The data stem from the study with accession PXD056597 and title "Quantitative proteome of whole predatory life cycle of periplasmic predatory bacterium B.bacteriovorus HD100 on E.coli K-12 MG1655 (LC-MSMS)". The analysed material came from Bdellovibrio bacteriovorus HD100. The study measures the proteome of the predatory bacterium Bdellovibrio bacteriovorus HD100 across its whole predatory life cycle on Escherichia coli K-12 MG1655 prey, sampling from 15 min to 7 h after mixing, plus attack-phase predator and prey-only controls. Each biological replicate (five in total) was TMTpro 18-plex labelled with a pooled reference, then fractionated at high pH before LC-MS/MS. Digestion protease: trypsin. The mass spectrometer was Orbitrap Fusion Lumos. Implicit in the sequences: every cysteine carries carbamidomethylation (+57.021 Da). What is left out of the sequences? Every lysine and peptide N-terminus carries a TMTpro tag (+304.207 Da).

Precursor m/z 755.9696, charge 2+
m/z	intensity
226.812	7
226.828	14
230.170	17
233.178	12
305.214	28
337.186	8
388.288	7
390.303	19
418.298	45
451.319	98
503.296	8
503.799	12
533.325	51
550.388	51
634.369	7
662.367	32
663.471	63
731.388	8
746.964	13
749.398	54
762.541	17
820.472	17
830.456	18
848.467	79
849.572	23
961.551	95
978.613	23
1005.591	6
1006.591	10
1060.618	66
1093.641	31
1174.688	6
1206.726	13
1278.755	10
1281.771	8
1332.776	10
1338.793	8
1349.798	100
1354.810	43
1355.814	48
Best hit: IDESVLVK
ID confidence: almost certain, 99%
Modified residues: only the fixed ones
Chemical formula: C56[13C]14H121N11[15N]4O20
Mass error: -1.1 ppm
Matched intensity: 71%
Cleavages seen: 7 of 7
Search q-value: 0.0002
Protein: Glucose-6-phosphate isomerase (pgi, Q6MPU9)
Taxon: Bdellovibrio bacteriovorus
Order not shown by the fragments: none
Annotation:
451.319 → y1
550.388 → y2
663.471 → y3
762.541 → y4
849.572 → y5
978.613 → y6
1093.641 → y7
418.298 → b1
533.325 → b2
662.367 → b3
749.398 → b4
848.467 → b5
961.551 → b6
1060.618 → b7
731.388 → b4-H2O
830.456 → b5-H2O
390.303 → a1
634.369 → a3
820.472 → a5
746.964 → precursor-H2O++
305.214 → whole tag